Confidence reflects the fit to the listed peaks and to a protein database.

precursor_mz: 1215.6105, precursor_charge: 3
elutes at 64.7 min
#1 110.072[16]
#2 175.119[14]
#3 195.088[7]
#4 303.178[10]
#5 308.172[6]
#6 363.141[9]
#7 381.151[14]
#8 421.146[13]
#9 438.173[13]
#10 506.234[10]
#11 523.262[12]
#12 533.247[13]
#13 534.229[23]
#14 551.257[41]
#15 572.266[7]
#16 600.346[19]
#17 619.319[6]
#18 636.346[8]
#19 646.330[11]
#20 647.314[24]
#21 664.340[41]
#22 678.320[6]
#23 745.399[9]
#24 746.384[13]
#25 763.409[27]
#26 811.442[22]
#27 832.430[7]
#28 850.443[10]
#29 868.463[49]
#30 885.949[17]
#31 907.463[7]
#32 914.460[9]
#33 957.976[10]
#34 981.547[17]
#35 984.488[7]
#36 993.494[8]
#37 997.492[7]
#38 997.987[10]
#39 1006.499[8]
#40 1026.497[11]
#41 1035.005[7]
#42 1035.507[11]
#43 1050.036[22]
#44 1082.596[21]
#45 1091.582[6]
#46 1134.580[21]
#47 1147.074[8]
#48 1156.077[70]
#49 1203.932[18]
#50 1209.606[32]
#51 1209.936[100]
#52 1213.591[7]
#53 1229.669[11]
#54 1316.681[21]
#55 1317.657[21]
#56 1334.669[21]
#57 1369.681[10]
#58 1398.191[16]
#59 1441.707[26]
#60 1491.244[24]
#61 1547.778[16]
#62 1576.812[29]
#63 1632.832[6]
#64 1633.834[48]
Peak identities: 175.119 [y1+ +R]; 303.178 [y2+ +Q]; 600.346 [y5+ +PTV]; 811.442 [y7+ +PN]; 868.463 [y8+ +G]; 981.547 [y9+ +L]; 1082.596 [y10+ +T]; 1229.669 [y11+ +F]; 1576.812 [y14+ +PYS]; 1633.834 [y15+ +G]; 885.949 [y16++ +H]; 914.460 [y17++ +G]; 957.976 [y18++ +S]; 993.494 [y19++ +A]; 1050.036 [y20++ +L]; 1156.077 [y22++ +PD]; 1213.591 [y23++ +D]; 1369.681 [y26++ +PSK]; 1398.191 [y27++ +G]; 1441.707 [y28++ +S]; 1491.244 [y29++ +V]; 1547.778 [y30++ +I]; 1632.832 [y32++ +GL]; 1134.580 [y33+++ +H]; 381.151 [b3+ +QDH]; 438.173 [b4+ +G]; 551.257 [b5+ +L]; 664.340 [b6+ +I]; 763.409 [b7+ +V]; 850.443 [b8+ +S]; 907.463 [b9+ +G]; 1334.669 [b13+]; 1006.499 [b20++]; 1035.005 [b21++ +G]; 984.488 [y19-H2O++]; 1147.074 [y22-H2O++]; 363.141 [b3-H2O+]; 421.146 [b4-NH3+]; 533.247 [b5-H2O+]; 534.229 [b5-NH3+]; 646.330 [b6-H2O+]; 647.314 [b6-NH3+]; 745.399 [b7-H2O+]; 746.384 [b7-NH3+]; 832.430 [b8-H2O+]; 997.492 [b20-H2O++]; 997.987 [b20-NH3++]; 1026.497 [b21-NH3++]; 523.262 [a5+]; 636.346 [a6+]; 1209.606 [prec-H2O+++]; 1209.936 [prec-NH3+++]; 195.088 [internal HG]; 308.172 [internal HGL]; 110.072 [H immonium]; 1035.507 [b21++ 13C]
Proposed peptide: QDHGLIVSGPSKDPDLASGHGPYSFTLGPNPTVQR
How sure: very high, 99%
Monoisotopic mass: 3643.8019 Da
Bond coverage: 25 of 34
Protein: Cadherin-16 (CDH16, O75309)
Residues: 680-714
Protein's organism: Homo sapiens
Observed mass: 3643.810 Da

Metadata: Derived from Homo sapiens. Sample details: material: kidney tissue; method: LC-MS/MS, Q Exactive HF. Digestion enzyme: trypsin. MS2 fragmentation method: HCD.